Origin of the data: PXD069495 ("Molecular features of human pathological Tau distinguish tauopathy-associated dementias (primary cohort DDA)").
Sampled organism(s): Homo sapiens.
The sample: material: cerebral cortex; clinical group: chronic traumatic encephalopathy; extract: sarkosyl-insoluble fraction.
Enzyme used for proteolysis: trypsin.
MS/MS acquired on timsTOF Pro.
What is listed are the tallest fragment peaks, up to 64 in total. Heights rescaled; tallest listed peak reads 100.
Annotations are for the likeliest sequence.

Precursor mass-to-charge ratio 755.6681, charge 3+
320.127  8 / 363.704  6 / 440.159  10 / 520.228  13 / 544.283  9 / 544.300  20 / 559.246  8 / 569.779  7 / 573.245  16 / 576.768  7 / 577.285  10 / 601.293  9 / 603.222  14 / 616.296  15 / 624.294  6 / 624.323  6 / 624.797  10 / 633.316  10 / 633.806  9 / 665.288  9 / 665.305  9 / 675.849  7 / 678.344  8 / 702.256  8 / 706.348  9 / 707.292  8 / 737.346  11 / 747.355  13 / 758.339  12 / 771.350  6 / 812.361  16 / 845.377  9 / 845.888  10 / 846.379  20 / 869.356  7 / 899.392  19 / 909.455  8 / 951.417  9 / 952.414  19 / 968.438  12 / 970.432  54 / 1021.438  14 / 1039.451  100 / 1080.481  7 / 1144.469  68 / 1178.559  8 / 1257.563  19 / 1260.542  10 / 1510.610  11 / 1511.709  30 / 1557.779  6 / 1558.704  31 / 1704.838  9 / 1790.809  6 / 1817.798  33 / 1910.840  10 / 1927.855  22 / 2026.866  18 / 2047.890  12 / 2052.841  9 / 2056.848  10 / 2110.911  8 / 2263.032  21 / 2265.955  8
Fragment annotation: {"y10 2+": 569.779, "y14": 1558.704, "y15 2+ +M": 845.377, "y16 +Q": 1817.798, "b3 +GFD": 320.127, "b6 +QQM": 707.292, "y14-NH3 2+": 771.350, "y17-H2O": 1927.855}
Top candidate: GFDQQMSSM(+15.99)VIEHMASHGTR
Confidence: medium
Other candidates: GFDQQMSSMVIEHM(+15.99)ASHGTR [very low]; GFDQQM(+15.99)SSMVIEHMASHGTR [very low]
Neutral mass: 2263.982 Da